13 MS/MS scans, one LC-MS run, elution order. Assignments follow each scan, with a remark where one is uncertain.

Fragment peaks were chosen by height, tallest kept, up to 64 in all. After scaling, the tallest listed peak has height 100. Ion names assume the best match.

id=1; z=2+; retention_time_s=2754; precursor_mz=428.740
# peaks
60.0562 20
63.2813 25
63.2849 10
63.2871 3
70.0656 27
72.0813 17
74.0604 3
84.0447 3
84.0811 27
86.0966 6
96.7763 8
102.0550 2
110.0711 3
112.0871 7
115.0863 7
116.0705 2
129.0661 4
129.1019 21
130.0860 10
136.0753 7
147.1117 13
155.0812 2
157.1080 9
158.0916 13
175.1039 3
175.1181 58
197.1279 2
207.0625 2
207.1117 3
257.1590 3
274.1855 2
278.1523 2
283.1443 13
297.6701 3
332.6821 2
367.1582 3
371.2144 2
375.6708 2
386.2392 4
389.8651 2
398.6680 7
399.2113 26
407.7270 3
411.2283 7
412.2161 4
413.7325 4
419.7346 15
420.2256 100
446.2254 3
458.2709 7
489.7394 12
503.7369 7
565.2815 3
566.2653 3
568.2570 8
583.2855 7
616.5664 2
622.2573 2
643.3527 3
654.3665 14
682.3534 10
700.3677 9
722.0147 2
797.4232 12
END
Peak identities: 420.23 [precursor-NH3++], 175.12 [y1], 70.07 [imm. P], 399.21 [b4], 72.08 [imm. V], 419.73 [precursor-H2O++], 654.37 [a7], 158.09 [y1-NH3], 283.14 [b6-H2O++], 682.35 [b7], 700.37 [y7], 157.11 [y1-H2O], 583.29 [b6], 458.27 [y4], 112.09 [imm. R-NH3], 412.22 [internal QPSV], 84.04 [imm. Q-NH3], 643.35 [y6], 257.16 [y2-NH3], 566.27 [b6-NH3], 565.28 [b6-H2O], 371.21 [a4], 332.68 [b7-H2O++], 274.19 [y2]
Proposed peptide: RGGQPSVR
Match probability: 99%
Runners-up: n/a

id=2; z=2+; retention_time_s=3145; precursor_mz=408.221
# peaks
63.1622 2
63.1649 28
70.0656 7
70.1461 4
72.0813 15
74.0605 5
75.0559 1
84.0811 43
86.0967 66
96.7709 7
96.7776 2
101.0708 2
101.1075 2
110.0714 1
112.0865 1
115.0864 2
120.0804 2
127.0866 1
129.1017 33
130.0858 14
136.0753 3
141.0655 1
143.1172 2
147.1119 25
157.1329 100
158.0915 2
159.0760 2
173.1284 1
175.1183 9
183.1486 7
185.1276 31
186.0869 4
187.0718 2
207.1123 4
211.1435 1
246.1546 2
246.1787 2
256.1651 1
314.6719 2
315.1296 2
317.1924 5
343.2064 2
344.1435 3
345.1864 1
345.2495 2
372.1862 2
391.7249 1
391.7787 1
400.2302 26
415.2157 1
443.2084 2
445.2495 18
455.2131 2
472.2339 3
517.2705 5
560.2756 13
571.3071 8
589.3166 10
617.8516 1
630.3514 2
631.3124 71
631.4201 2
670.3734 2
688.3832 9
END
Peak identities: 157.13 [a2], 631.31 [y6], 86.10 [imm. L/I], 185.13 [b2], 445.25 [y4], 560.28 [y5], 175.12 [y1], 317.19 [y3], 101.07 [imm. Q], 158.09 [y1-NH3], 159.08 [internal AD-CO], 187.07 [internal AD], 315.13 [internal ADQ], 246.15 [y2], 256.17 [b3], 112.09 [imm. R-NH3]
Proposed peptide: AIADQAAR
Match probability: 99%
Runners-up: n/a

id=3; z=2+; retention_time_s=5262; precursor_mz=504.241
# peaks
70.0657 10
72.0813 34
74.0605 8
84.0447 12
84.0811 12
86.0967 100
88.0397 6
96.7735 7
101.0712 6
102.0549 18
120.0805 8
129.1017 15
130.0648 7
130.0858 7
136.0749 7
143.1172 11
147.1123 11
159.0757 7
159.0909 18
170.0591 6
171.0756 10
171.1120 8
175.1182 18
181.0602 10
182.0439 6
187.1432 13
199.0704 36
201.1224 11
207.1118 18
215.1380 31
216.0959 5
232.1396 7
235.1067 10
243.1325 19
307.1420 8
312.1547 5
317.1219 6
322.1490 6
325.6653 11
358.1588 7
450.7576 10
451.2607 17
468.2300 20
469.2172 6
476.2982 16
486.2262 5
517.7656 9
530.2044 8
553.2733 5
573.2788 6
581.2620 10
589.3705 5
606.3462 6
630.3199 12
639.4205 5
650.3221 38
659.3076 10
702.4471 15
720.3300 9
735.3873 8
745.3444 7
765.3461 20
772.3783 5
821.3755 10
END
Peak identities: 86.10 [imm. L/I], 650.32 [y6], 215.14 [a2], 765.35 [y7], 243.13 [b2], 175.12 [y1], 102.05 [imm. E], 84.04 [imm. E-H2O], 325.67 [y6++], 70.07 [imm. P], 74.06 [imm. T], 358.16 [b3], 232.14 [y2], 136.07 [imm. Y], 88.04 [imm. D], 553.27 [y5]
Proposed peptide: LEDPTGYGR
Match probability: 99%
Runners-up: n/a

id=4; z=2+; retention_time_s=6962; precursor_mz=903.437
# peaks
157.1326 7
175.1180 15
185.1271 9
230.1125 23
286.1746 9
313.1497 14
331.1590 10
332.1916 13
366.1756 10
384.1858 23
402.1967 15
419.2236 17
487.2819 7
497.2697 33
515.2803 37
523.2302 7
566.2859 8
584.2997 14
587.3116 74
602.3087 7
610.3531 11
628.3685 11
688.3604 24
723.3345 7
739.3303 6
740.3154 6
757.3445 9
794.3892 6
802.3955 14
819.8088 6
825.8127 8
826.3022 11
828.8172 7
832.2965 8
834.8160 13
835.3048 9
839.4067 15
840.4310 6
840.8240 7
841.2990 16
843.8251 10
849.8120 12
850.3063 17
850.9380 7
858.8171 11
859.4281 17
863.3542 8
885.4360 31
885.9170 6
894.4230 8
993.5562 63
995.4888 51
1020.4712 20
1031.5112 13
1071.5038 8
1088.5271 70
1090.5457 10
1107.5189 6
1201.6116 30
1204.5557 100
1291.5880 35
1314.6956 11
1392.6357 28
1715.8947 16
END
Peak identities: 1204.56 [y11], 515.28 [b5], 1291.59 [y12], 497.27 [b5-H2O], 1392.64 [y13], 1020.47 [y9], 175.12 [y1], 313.15 [internal TQT-H2O], 584.30 [b6-H2O], 331.16 [internal TQT], 185.13 [b2], 286.17 [b3], 894.42 [precursor-H2O++], 487.28 [a5], 523.23 [y4], 157.13 [a2], 602.31 [b6], 723.33 [y6]
Proposed peptide: ALTQTSPSPEASLTSC(cam)R
Match probability: 99%
Runners-up: n/a

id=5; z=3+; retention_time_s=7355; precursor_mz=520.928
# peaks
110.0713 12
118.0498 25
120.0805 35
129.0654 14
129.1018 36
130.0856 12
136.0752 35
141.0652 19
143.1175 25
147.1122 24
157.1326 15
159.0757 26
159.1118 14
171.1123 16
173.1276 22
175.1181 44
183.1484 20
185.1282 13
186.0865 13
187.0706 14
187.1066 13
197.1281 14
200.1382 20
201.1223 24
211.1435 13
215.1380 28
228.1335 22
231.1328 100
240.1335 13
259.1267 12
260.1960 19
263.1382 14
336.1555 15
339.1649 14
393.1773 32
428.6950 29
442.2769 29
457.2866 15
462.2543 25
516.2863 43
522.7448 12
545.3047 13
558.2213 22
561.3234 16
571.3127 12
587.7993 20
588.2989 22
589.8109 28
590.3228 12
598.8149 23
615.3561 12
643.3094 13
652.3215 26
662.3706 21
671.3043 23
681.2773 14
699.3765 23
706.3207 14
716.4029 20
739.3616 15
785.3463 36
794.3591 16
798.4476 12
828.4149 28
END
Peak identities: 175.12 [y1], 136.08 [imm. Y], 652.32 [y11++], 159.08 [b2], 588.30 [y10++ iso1], 587.80 [y10++], 141.07 [b2-H2O], 706.32 [y6], 643.31 [y11-H2O++], 240.13 [b3-H2O], 110.07 [imm. H], 522.74 [y9-NH3++]
Proposed peptide: ASVELQNLSHSYGR
Match probability: 90%
Runners-up: n/a

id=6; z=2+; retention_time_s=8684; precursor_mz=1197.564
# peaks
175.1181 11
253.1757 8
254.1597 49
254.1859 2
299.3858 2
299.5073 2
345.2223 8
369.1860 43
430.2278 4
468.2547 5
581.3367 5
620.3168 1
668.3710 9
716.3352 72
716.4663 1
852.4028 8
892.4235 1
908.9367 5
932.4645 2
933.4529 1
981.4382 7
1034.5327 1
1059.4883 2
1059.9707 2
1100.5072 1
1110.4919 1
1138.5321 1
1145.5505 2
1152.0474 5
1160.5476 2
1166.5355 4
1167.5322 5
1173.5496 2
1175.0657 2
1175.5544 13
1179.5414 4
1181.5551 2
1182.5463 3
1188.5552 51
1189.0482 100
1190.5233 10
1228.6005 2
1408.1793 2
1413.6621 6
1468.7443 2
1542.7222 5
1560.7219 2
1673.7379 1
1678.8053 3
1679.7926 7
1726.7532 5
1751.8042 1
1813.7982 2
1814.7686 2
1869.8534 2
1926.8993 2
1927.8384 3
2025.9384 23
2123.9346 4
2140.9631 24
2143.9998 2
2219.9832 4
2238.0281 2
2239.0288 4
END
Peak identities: 1189.05 [precursor-NH3++], 1188.56 [precursor-H2O++], 254.16 [b2], 369.19 [b3], 2140.96 [y20], 2025.94 [y19], 175.12 [y1], 668.37 [b6], 852.40 [y7], 981.44 [y8], 1413.66 [b14], 1542.72 [b15], 1726.75 [y16], 468.25 [b4], 581.34 [b5], 1167.53 [y10], 2123.93 [y20-NH3], 2219.98 [b21], 2239.03 [y21 iso1], 1813.80 [y17], 1926.90 [y18], 2238.03 [y21], 1110.49 [y9], 1673.74 [b16], 620.32 [y5]
Proposed peptide: RPDVISPGGNAYGEEMTATC(cam)LR
Match probability: 99%
Runners-up: n/a

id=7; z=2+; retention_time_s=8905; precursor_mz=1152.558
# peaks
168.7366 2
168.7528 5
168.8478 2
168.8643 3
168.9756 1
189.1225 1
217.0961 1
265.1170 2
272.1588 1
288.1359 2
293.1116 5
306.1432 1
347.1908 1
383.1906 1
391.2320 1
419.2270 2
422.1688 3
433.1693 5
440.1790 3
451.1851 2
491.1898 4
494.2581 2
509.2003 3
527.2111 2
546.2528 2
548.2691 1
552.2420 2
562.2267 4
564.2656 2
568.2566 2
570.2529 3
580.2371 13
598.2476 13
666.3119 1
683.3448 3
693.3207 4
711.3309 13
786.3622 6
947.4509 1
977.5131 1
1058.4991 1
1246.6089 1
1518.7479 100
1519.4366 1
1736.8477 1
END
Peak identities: 568.26 [y4], 1736.85 [b16], 1246.61 [b12], 977.51 [b9], 947.45 [y16++], 1058.50 [y8]
Proposed peptide: PVVDRPANQPGDYLVDYEEK
Match probability: 60%
Runners-up: n/a

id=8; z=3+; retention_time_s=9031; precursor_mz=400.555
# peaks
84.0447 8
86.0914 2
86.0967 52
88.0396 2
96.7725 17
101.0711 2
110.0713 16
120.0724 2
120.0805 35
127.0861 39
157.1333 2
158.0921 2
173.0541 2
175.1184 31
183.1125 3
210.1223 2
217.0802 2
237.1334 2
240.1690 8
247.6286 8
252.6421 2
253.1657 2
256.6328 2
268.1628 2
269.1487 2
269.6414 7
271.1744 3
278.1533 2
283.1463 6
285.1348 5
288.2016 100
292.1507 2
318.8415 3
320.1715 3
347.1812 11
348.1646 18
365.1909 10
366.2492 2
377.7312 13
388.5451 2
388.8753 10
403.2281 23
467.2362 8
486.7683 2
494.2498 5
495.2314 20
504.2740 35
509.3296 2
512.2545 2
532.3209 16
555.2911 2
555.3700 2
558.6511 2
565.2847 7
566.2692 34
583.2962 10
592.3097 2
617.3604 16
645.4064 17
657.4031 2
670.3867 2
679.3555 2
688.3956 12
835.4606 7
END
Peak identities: 288.20 [y2], 86.10 [imm. L/I], 120.08 [imm. F], 504.27 [y4], 566.27 [b5-NH3], 175.12 [y1], 403.23 [y3], 495.23 [b4-NH3], 348.16 [b3-NH3], 617.36 [y5], 110.07 [imm. H], 688.40 [y6], 347.18 [b3-H2O], 583.30 [b5], 365.19 [b3], 84.04 [imm. Q-NH3], 247.63 [b4-H2O++], 835.46 [y7], 565.28 [b5-H2O], 283.15 [b5-H2O++], 285.13 [internal HF], 494.25 [b4-H2O], 271.17 [y2-NH3], 292.15 [b5++], 512.25 [b4], 679.36 [b6-NH3], 101.07 [a1], 237.13 [internal VH], 88.04 [imm. D], 252.64 [y4++], 486.77 [y8++], 256.63 [b4++], 670.39 [y6-H2O], 210.12 [b2-H2O], 217.08 [internal TD], 158.09 [y1-NH3]
Proposed peptide: QVHFALTDLR
Match probability: 99%
Runners-up: n/a

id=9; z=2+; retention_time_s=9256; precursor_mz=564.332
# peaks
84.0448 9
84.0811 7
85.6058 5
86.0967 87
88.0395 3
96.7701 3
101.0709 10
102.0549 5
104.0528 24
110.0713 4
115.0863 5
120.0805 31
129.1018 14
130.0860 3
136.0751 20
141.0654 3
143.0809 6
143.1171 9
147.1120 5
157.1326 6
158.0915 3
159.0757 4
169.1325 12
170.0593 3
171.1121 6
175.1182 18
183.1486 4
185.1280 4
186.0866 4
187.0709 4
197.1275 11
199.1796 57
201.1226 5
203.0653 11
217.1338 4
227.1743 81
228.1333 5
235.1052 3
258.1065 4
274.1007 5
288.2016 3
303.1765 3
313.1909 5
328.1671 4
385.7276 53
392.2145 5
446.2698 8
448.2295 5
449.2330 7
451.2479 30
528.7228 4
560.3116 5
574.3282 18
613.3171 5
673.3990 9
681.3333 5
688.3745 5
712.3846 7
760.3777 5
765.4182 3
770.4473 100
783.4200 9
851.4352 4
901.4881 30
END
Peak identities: 770.45 [y7], 86.10 [imm. L/I], 227.17 [b2], 199.18 [a2], 385.73 [y7++], 451.25 [y8++], 901.49 [y8], 104.05 [imm. M], 175.12 [y1], 574.33 [y5], 169.13 [internal PV-CO], 197.13 [internal PV], 101.07 [imm. Q], 673.40 [y6], 84.04 [imm. Q-NH3], 446.27 [y4], 157.13 [internal AL-CO], 228.13 [internal VQ], 159.08 [internal SA], 328.17 [internal MPV], 185.13 [internal AL], 288.20 [y2], 158.09 [y1-NH3], 141.07 [internal SA-H2O]
Proposed peptide: LLMPVQSALR
Match probability: 99%
Runners-up: n/a

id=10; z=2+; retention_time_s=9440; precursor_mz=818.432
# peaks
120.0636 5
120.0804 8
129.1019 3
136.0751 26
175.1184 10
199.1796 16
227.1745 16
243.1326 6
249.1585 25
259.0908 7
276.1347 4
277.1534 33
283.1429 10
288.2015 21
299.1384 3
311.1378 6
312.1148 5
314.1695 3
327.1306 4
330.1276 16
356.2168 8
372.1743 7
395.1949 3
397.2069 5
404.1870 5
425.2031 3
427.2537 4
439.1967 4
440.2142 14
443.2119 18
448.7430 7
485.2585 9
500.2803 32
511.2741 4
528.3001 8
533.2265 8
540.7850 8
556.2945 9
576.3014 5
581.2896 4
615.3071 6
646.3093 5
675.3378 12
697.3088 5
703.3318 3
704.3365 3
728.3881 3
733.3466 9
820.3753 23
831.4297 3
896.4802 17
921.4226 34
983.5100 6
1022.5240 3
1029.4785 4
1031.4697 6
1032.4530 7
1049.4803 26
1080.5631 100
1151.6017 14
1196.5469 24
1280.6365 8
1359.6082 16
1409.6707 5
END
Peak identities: 1080.56 [y10], 500.28 [y4], 288.20 [y2], 443.21 [internal LEEA], 896.48 [y8], 199.18 [a2], 330.13 [internal EEA], 227.17 [b2], 1151.60 [y11], 175.12 [y1], 485.26 [b4], 556.29 [b5], 528.30 [a5], 540.79 [y10++], 356.22 [b3], 1280.64 [y12], 448.74 [y8++], 259.09 [internal EE], 372.17 [internal LEE], 243.13 [internal LE], 983.51 [y9], 615.31 [y5], 312.11 [internal EEA-H2O], 576.30 [y11++], 397.21 [internal PALD], 581.29 [internal PSPALD], 728.39 [y6]
Proposed peptide: LLEEAPSPALDPDLR
Match probability: 99%
Runners-up: n/a
Apparently also in the isolation window: LYYFQTSSIENDR (2+), giving 277.15 [b2], 404.19 [y3], 440.21 [b3], 533.23 [y4], 646.31 [y5], 733.35 [y6], 820.38 [y7], 921.42 [y8], 1049.48 [y9], 1196.55 [y10], 1359.61 [y11]

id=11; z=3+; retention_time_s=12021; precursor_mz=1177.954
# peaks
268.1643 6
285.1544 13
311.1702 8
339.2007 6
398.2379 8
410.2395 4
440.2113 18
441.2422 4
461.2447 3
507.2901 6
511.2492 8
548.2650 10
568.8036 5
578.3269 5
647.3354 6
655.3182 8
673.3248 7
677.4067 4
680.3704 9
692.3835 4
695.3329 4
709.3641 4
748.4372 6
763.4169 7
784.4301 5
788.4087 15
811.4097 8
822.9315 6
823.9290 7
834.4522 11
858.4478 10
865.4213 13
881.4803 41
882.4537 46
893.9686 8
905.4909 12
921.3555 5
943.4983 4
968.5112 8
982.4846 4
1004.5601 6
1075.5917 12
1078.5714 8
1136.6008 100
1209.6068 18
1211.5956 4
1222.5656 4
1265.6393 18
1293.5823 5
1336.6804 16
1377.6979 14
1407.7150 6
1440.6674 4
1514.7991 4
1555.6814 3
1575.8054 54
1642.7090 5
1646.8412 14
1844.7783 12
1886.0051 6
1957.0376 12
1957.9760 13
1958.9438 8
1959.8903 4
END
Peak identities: 1136.60 [y12], 1575.81 [y17], 882.45 [b9], 881.48 [y9], 440.21 [internal PAAAE], 1265.64 [y13], 1209.61 [b12], 1336.68 [y14], 788.41 [y17++], 1646.84 [y18], 1377.70 [b14], 865.42 [b9-NH3], 1957.04 [b21], 680.37 [b7], 811.41 [b8], 1078.57 [b11], 968.51 [y10], 311.17 [internal APAA], 823.93 [y18++], 1407.72 [y15], 1886.01 [b20], 268.16 [internal LPG], 507.29 [internal PAPVAA], 339.20 [internal APVA], 568.80 [y12++], 784.43 [y8], 441.24 [y9++], 410.24 [internal PVAAA]
Proposed peptide: NLPGQAVMAPVMPAPVAAAVAPAAAEPASPPPAATATR
Match probability: 90%
Runners-up: n/a

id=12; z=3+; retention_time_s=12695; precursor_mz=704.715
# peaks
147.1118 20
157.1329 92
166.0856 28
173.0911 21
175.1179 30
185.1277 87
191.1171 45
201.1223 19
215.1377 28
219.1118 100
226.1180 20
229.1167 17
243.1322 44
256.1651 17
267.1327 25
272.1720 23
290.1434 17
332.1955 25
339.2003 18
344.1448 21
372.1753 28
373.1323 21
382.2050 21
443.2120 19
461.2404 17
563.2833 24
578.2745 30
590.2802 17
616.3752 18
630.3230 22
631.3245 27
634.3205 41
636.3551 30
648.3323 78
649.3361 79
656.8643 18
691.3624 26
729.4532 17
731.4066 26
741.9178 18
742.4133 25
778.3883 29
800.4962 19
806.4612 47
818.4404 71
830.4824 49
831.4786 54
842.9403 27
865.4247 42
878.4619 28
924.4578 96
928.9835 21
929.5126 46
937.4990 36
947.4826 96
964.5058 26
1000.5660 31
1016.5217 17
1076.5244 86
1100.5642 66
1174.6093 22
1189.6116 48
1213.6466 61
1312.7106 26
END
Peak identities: 157.13 [a2], 185.13 [b2], 1100.56 [y9], 1213.65 [y10], 806.46 [y7], 937.50 [y8], 636.36 [y5], 175.12 [y1], 878.46 [y16++], 842.94 [y15++], 1312.71 [y11], 964.51 [y18++], 742.41 [y13++ iso1], 272.17 [y2], 928.98 [y17++], 339.20 [b4-H2O], 656.86 [y11++], 741.92 [y13++], 256.17 [b3]
Proposed peptide: ALATASDGLVIYMGLHNLPR
Match probability: 99%
Runners-up: n/a

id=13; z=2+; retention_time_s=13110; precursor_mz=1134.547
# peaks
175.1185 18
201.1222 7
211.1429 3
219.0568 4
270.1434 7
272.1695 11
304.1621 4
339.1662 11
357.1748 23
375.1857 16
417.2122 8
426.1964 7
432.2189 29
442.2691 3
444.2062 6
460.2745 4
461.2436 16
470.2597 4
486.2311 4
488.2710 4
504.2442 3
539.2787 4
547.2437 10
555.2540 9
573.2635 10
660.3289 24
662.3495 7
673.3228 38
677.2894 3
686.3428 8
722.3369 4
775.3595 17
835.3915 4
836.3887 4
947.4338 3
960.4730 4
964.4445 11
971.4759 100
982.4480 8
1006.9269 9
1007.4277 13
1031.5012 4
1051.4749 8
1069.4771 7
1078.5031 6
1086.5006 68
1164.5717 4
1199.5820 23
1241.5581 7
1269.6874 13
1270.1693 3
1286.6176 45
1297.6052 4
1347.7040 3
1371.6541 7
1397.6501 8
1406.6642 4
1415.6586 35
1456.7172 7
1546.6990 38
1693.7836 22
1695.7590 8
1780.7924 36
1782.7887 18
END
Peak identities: 971.48 [y9], 1086.50 [y10], 1286.62 [y12], 1546.70 [y14], 1780.79 [y16], 1415.66 [y13], 432.22 [y4], 660.33 [y6], 357.17 [b4-H2O], 1199.58 [y11], 1693.78 [y15], 175.12 [y1], 775.36 [y7], 375.19 [b4], 964.44 [b9-H2O], 547.24 [y5], 1397.65 [y13-H2O], 1051.47 [b10-H2O], 982.45 [b9], 201.12 [b2], 270.14 [b3-H2O], 1069.48 [b10], 470.26 [b5-H2O], 304.16 [y2], 460.27 [a5], 1297.61 [b12], 836.39 [b8-H2O iso1], 488.27 [b5], 835.39 [b8-H2O], 947.43 [y17++]
Proposed peptide: ISSSISFMESIDPVDLDGAER
Match probability: 90%
Runners-up: n/a

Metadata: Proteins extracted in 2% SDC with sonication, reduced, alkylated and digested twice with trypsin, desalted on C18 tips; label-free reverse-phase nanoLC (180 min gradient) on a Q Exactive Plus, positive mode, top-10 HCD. Proteins were subjected to digestion with trypsin. The spectra were recorded with HCD fragmentation.